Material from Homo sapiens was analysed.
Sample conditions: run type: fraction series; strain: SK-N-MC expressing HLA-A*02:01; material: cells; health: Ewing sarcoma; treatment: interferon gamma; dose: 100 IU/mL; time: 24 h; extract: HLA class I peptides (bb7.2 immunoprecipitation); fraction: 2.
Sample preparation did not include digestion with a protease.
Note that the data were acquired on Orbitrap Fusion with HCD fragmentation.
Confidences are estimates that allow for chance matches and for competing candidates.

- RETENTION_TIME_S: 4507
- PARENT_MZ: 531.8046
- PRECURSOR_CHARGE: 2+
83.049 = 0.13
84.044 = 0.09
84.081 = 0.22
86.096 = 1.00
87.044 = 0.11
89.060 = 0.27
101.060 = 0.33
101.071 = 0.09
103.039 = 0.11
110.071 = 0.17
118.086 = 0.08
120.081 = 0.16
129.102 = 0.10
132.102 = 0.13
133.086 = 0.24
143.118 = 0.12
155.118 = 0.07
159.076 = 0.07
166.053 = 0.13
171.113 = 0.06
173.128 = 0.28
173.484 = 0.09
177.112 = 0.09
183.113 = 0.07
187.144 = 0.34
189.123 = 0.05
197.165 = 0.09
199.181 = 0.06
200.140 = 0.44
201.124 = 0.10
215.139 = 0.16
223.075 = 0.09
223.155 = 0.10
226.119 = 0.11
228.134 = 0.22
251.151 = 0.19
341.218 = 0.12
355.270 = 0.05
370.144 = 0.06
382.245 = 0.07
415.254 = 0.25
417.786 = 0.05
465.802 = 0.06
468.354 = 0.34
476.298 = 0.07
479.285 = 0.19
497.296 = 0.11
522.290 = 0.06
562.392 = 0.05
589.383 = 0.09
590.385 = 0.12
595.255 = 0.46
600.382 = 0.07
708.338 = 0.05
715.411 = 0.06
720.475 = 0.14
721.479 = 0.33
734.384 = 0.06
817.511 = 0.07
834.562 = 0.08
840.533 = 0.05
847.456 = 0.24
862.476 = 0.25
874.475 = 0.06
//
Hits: {"KLLLPQFGM[+15.9949]": "99%"}
PTMs: oxidation on M9
Chemical formula: C50H83N11O12S
Monoisotopic mass: 1061.5943 Da
Matched intensity: 29%
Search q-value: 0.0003
Taxon: Homo sapiens
Precursor neutral mass: 1061.595 Da
Order taken from the database: K1-L3, P5-Q6
Peak assignments:
| m/z | ion |
|---|---|
| 86.10 | immonium L/I |
| 595.26 | y5 |
| 468.35 | b4 |
| 84.08 | immonium K-NH3 |
| 120.08 | immonium F |
| 166.05 | y1 |
| 101.07 | immonium Q |
| 84.04 | immonium Q-NH3 |
| 223.08 | y2 |
| 159.08 | y2-CH4SO |
| 370.14 | y3 |
| 708.34 | y6 |
| 840.53 | b7 |
| 355.27 | b3 |